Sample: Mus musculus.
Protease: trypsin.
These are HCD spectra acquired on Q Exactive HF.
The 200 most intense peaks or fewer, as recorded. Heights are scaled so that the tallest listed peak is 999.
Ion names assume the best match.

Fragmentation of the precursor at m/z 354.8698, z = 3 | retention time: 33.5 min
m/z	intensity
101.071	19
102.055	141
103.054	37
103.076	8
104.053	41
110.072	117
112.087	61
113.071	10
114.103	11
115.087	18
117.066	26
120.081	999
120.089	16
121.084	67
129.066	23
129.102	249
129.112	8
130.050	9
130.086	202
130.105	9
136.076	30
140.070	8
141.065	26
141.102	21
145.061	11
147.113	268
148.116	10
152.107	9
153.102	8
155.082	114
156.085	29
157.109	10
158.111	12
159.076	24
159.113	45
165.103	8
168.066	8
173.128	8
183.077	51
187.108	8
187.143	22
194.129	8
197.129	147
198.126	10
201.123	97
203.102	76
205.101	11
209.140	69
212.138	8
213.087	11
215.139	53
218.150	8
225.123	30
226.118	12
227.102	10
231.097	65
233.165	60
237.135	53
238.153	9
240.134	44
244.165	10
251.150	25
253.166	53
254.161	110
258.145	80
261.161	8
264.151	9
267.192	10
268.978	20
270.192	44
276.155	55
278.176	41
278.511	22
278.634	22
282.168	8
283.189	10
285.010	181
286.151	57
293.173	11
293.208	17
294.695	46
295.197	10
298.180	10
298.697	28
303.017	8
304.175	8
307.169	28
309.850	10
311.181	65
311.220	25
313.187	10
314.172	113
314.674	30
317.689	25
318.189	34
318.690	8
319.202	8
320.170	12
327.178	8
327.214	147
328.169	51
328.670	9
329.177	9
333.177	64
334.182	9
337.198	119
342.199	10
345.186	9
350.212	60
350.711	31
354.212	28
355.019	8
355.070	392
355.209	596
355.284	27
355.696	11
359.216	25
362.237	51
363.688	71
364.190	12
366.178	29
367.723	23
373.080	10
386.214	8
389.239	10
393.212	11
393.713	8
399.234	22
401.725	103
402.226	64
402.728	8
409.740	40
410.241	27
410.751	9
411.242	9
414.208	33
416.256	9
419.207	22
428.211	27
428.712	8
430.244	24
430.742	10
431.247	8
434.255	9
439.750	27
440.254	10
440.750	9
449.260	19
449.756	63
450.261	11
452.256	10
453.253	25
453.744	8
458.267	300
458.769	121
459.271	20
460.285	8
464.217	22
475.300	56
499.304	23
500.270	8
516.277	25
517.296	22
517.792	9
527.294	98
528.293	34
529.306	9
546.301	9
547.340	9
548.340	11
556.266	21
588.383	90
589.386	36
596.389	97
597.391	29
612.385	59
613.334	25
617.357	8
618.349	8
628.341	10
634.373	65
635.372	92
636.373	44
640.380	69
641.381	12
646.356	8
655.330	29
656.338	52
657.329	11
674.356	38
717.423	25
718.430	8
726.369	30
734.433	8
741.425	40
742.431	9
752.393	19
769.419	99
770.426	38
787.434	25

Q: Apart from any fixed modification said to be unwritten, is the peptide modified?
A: The answer is no.

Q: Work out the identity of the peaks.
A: y1 +K (147.113) | y2 +E (276.155) | y3 +I (389.239) | y4 +Q (517.296) | y6^2 +RE (401.725) | y7^2 +L (458.267) | b2 +FL (261.161) | b4 +RE (546.301) | b5 +Q (674.356) | y1-18 (129.102) | y1-17 (130.086) | y2-18 (258.145) | y4-17 (500.270) | y6-17^2 (393.212) | y7-18^2 (449.260) | y7-17^2 (449.756) | b5-17 (657.329) | a2 (233.165) | internal LRE (399.234) | internal REQ (414.208) | internal LREQ (527.294) | immonium Q (101.071) | immonium E (102.055) | immonium R-17 (112.087) | immonium F (120.081) | immonium R (129.112) | immonium F+i (121.084) | y1+i (148.116) | y6-17^2+i (393.713) | y6^2+i (402.226) | y6^2+2i (402.728) | y7-17^2+i (450.261) | y7^2+i (458.769) | y7^2+2i (459.271) | internal LREQ+i (528.293)

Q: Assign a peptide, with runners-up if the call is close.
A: {"FLREQIEK": 0.99}

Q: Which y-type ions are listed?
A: y1, y2, y3, y4, y6 and y7.

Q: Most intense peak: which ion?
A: Assignment for m/z 120.081: immonium F, i.e. the immonium ion of phenylalanine.